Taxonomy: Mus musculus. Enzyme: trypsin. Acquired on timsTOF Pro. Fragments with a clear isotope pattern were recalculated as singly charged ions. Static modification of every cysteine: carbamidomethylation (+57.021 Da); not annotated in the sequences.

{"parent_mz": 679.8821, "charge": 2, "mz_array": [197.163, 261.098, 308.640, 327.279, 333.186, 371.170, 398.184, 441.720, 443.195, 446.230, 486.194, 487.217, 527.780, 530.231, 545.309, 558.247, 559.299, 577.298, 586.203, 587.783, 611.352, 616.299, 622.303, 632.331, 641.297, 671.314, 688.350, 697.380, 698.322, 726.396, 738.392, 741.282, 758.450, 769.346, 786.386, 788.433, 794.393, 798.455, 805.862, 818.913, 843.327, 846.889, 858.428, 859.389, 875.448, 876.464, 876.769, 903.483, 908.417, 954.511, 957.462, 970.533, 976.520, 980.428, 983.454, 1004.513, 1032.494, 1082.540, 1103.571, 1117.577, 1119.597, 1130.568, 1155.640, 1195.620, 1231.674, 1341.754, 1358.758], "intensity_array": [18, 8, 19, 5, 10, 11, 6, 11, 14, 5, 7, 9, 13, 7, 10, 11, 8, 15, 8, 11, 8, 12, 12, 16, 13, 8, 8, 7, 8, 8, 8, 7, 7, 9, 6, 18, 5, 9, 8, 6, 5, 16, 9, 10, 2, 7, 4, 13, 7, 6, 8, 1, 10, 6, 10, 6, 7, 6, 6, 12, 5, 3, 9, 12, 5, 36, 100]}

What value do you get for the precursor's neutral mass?
1357.750 Da. Working: subtract the proton mass 1.00728 from the m/z, then multiply by 2.

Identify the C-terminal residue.
Lysine, symbol K.

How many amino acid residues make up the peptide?
A total of 13 residues.

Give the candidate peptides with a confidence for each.
1. KLLESGVSVNQGK [firm]

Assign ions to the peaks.
327.279 a3+ | 446.230 y4+ | 545.309 y5+ | 559.299 y11++ | 632.331 y6+ | 788.433 y8+ | 858.428 y9-NH3+ | 875.448 y9+ | 1004.513 y10+ | 1117.577 y11+ | 1155.640 b11+ | 1195.620 b12-NH3+